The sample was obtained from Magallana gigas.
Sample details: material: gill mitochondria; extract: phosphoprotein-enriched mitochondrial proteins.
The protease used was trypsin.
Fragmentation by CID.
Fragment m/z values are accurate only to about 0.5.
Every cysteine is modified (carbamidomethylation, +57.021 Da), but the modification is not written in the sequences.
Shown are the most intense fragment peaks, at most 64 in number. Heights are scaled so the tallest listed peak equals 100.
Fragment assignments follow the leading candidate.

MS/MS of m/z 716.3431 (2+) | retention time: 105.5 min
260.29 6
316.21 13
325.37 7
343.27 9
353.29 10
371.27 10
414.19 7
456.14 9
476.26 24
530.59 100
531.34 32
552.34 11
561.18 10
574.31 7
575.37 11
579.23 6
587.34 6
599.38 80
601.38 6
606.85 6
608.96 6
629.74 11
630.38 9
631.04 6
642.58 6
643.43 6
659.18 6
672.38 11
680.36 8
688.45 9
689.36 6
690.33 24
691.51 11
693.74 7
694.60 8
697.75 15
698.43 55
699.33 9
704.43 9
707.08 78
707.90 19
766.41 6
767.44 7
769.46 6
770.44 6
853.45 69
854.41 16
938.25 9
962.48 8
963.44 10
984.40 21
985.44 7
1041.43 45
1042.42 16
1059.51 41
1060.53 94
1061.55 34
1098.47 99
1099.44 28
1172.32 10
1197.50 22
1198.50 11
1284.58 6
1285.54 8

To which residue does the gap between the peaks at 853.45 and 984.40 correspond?
The step is 130.95; methionine (M) has residue mass 131.04 and matches it.

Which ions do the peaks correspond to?
260.29 y2+ | 316.21 b3-H2O+ | 371.27 y3-H2O+ | 476.26 y4+ | 561.18 b6-H2O+ | 575.37 y5+ | 579.23 b6+ | 599.38 y11++ | 672.38 y6-H2O+ | 690.33 y6+ | 691.51 y6+ isotope | 707.08 prec-H2O++ | 853.45 y7+ | 854.41 y7+ isotope | 984.40 y8+ | 985.44 y8+ isotope | 1041.43 y9+ | 1042.42 y9+ isotope | 1098.47 y10+ | 1099.44 y10+ isotope | 1172.32 b11+ | 1197.50 y11+ | 1198.50 y11+ isotope | 1284.58 y12+ | 1285.54 b12+

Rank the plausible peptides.
FSVGGMYDVSEIK
Match probability: 0.99

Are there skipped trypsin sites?
None.

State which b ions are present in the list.
b6, b11 and b12.

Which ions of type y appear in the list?
y2, y4, y5, y6, y7, y8, y9, y10, y11 and y12.